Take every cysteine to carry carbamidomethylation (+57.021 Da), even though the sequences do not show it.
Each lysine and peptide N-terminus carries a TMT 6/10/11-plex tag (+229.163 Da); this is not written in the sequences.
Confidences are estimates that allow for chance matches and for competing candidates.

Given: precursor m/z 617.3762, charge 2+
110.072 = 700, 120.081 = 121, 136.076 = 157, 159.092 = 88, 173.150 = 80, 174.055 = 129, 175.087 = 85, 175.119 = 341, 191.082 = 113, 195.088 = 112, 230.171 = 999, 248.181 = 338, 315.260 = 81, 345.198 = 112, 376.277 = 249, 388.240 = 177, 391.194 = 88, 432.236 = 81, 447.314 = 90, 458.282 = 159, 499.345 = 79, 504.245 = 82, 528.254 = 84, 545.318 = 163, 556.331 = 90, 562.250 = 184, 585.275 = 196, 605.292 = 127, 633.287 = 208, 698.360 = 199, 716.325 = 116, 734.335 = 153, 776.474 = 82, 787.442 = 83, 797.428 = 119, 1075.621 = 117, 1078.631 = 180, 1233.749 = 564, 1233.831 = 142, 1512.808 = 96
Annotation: {"cleaved tag": 230.171, "a1+": 315.260, "y1+": 376.277, "y2+": 447.314, "b2+": 458.282, "b3+": 545.318, "y5+": 776.474, "b5+": 787.442, "parent+": 1233.749}
Best match: LDSIEAK (highly likely, 85%)
Mods: only the fixed ones | Molecular formula: C49[13C]8H98N10[15N]2O17 | Precursor mass error: -0.3 ppm | Matched intensity: 34% | Bonds covered: 4 of 6 | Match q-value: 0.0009 | Organism: Homo sapiens

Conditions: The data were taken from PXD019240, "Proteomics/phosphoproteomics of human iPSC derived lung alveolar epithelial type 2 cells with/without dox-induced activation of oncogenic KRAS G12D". Species sampled: Homo sapiens. Sample conditions: strain: iPSC line with NKX2-1 GFP and SFTPC tdTomato reporters; material: iPSC-derived alveolar epithelial type 2 cells; genotype: doxycycline-inducible KRAS G12D in AAVS1; extract: whole proteome; tmt mix: doxycycline vs vehicle. Peptides were produced with trypsin as the protease. Instrument = Q Exactive HF-X. The software merged each recognised isotope cluster into one peak at charge 1.